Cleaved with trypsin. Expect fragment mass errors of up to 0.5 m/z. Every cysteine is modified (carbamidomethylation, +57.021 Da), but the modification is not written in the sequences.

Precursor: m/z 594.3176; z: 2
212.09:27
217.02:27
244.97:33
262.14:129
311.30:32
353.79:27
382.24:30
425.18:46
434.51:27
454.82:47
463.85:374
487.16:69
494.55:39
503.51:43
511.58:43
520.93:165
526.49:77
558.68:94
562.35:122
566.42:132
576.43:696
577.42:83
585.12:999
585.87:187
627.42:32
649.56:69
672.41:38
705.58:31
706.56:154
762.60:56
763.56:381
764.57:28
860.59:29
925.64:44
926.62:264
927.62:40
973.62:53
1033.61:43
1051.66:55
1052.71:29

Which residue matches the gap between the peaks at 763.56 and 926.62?
A residue mass of 163.06, that of tyrosine (Y), matches the observed gap of 163.06.

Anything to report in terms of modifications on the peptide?
Yes, this peptide carries a heavy SILAC label on R10 and a heavy SILAC label on K11.

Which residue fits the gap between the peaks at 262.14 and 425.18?
Gap 163.04: tyrosine (Y), residue mass 163.06.

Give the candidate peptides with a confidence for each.
FNYGGSGALR(+10.01)K(+8.01)
Assignment confidence: almost certain, 99%

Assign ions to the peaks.
* 585.12 = p-18^2+
* 763.56 = y8
* 463.85 = y9^2+
* 926.62 = y9
* 520.93 = y10^2+
* 706.56 = y7
* 262.14 = b2
* 562.35 = y5
* 649.56 = y6
* 425.18 = b3
* 1033.61 = b10
* 927.62 = y9 isotope
* 382.24 = y8^2+
* 764.57 = y8 isotope
* 353.79 = y7^2+
* 434.51 = y3

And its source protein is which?
Molybdenum ABC transporter, periplasmic molybdate-binding protein (modA, A0A0H3K9Z9), residues 72 to 82.